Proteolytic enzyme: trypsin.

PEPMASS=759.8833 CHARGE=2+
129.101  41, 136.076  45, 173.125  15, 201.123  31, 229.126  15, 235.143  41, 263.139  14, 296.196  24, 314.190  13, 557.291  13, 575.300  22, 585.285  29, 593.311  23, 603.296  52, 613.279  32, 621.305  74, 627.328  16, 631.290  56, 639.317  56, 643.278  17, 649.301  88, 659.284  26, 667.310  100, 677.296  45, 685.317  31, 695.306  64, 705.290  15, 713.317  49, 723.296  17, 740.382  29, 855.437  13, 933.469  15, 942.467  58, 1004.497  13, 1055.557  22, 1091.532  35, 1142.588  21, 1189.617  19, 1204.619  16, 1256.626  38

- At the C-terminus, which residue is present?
  Arginine, R.

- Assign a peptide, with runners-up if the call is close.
  YVNSLSDLGTFFR
Match confidence: 99%

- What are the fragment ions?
  - Imm-Y, 136.076
- a2, 235.143
- b2, 263.139
- y5, 627.328
- y7, 855.437
- y8, 942.467
- y9, 1055.557
- y10, 1142.588
- y11, 1256.626